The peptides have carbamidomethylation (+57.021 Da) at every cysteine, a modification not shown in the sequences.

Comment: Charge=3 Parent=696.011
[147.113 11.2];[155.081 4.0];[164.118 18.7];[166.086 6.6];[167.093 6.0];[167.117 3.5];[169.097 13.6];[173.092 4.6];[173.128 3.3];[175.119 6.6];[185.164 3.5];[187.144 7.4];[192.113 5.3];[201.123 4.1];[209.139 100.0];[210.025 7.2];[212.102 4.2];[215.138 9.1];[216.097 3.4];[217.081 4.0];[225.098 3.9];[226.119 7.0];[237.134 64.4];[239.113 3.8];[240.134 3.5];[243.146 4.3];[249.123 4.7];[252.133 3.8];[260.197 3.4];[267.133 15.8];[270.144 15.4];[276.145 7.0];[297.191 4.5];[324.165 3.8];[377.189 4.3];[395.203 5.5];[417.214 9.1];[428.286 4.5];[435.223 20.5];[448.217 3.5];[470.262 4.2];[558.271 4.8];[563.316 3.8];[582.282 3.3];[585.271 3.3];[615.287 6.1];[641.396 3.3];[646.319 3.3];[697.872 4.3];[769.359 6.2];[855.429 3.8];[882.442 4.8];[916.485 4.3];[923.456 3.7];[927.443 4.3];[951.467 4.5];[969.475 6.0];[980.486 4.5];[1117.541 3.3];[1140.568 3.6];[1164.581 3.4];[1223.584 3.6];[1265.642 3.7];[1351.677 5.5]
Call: HVSAYGPGLSHGM(ox)VNKPATF, probability 0.99
Modifications: oxidation on M13
Chemical formula: C93H140N26O27S
Monoisotopic mass: 2085.0102 Da
Explained intensity: 69%
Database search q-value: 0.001
From protein: Filamin-C (FLNC, Q14315)
Position in protein: 1861-1880
Organism: Homo sapiens
Termini: one end was not made by the enzyme
Order not shown by the fragments: H1-V2, P7-G8, M13-N15, P17-A18
Marked peaks: 166.09 y_1, 267.13 y_2, 435.22 y_4, 563.32 y_5, 923.46 y_8, 980.49 y_9, 1117.54 y_10, 237.13 b_2, 324.17 b_3, 395.20 b_4, 558.27 b_5, 615.29 b_6, 769.36 b_8, 882.44 b_9, 969.48 b_10, 582.28 b_12²⁺, 249.12 y_2-H2O, 417.21 y_4-H2O, 916.49 y_9-CH4SO, 1140.57 y_11-CH4SO, 377.19 b_4-H2O, 951.47 b_10-H2O, 209.14 a_2, 155.08 GP internal, 169.10 PA internal, 173.09 AT internal, 173.13 LS-CO internal, 201.12 LS internal, 212.10 GPG internal, 225.10 SH internal, 243.15 NK internal, 252.13 PAT-H2O internal, 270.14 PAT internal, 297.19 KPA internal

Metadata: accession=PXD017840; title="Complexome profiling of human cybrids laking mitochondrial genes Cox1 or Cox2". Source organism: Homo sapiens. Enzymatic digestion was performed using trypsin. Mass spectrometer Q Exactive, fragmentation HCD.